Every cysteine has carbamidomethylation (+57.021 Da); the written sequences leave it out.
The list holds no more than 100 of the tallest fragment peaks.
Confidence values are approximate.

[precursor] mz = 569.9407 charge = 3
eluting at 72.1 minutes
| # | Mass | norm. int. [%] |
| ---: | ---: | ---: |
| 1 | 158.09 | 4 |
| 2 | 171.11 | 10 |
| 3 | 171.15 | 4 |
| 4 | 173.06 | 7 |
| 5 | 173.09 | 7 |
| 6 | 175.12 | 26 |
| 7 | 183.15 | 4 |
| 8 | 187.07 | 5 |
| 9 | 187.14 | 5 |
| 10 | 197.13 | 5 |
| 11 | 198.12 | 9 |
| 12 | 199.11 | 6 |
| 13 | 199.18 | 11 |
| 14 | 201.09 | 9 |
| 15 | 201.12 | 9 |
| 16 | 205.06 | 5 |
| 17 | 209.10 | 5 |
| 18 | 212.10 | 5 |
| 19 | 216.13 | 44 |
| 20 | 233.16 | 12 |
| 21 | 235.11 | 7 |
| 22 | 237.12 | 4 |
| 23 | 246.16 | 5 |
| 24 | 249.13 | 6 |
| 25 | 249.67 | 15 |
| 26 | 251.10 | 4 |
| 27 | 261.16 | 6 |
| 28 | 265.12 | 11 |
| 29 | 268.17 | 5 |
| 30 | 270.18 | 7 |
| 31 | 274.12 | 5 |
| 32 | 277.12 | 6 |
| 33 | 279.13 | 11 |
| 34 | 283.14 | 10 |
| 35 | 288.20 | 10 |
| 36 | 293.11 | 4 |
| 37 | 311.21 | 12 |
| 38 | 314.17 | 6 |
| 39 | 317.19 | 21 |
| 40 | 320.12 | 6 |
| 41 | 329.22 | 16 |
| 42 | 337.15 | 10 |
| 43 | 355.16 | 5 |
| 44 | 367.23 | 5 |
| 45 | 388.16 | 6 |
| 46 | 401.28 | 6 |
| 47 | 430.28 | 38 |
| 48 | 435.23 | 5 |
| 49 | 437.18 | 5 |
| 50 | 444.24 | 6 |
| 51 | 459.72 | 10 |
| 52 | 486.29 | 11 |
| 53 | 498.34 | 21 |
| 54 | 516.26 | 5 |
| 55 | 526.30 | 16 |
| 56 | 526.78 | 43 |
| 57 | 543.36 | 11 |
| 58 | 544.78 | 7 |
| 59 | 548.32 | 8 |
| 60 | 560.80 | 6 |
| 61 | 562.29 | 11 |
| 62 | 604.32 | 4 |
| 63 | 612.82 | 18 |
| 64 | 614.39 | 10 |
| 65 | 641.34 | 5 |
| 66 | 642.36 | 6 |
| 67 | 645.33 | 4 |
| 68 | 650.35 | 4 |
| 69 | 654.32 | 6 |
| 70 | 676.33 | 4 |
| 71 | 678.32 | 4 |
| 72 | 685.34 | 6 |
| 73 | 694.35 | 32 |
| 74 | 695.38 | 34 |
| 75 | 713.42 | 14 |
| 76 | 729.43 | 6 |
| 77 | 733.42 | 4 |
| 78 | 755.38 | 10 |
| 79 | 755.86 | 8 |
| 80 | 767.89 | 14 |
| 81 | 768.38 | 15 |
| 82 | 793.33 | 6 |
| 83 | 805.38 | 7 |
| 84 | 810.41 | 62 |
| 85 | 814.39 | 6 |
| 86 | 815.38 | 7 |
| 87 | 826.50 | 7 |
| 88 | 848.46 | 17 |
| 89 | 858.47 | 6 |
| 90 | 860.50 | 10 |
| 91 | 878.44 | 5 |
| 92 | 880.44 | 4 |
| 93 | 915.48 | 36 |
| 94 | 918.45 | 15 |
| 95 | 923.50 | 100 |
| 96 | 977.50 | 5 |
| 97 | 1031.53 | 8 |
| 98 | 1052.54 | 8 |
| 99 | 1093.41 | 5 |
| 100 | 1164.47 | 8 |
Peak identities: y1 = 175.12 | y2 = 246.16 | y3 = 317.19 | y4 = 430.28 | y5 = 543.36 | y6 = 614.39 | y7 = 729.43 | y8 = 858.47 | y9 = 915.48 | y10 = 1052.54 | y10²⁺ = 526.78 | y11²⁺ = 562.29 | y12²⁺ = 612.82 | y13²⁺ = 694.35 | b2 = 173.06 | b3 = 320.12 | y1-NH3 = 158.09 | y13-H2O²⁺ = 685.34
Leading candidate: GDFYTAHGEDALLAAR at M+1 (confidence 90%)
Mods: none
Formula: C75H111N21O25
Bond coverage: 14 of 15
Order not shown by the fragments: G1-D2

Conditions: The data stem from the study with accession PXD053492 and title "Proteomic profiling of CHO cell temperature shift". Derived from Cricetulus griseus. Sample details: strain: CHO-K1 (monoclonal antibody producing); material: cells; medium: SFM-II; treatment: temperature shift to 31 °C. The protein sample was treated with trypsin for digestion. Fragment spectra were generated by HCD and measured on Orbitrap Eclipse.